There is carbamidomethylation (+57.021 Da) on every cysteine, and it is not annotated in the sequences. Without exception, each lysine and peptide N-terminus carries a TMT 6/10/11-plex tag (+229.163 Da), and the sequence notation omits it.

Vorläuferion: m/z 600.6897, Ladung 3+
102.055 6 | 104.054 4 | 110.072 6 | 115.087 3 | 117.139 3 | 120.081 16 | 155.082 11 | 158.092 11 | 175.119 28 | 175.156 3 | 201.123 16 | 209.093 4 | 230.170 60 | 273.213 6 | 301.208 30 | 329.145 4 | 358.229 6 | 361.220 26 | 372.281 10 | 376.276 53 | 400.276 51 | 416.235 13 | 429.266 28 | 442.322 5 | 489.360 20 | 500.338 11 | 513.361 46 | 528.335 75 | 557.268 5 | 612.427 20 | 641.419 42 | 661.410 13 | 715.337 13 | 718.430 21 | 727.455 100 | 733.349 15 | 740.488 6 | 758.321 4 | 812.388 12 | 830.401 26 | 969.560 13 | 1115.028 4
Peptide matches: {"GAAVIVNDLGGDIK": "98%"}
Formula: C74[13C]8H140N18[15N]2O24 | Calculated monoisotopic mass: 1799.0558 Da | Share of listed intensity explained: 41% | Taxon: Danio rerio | Observed mass: 1799.047 Da
Ions assigned:
* 230.170 = whole tag
* 329.145 = internal-VND
* 358.229 = b2
* 376.276 = y1
* 429.266 = b3
* 489.360 = y2
* 500.338 = a4
* 528.335 = b4
* 641.419 = b5
* 661.410 = y4
* 718.430 = y5
* 740.488 = b6
* 969.560 = b8

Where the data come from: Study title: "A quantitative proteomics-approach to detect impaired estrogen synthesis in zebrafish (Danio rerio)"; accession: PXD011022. The sample derives from Danio rerio. The sample: material: testis; time: 21 days exposure. Protease used: trypsin. Note that the instrument was Q Exactive.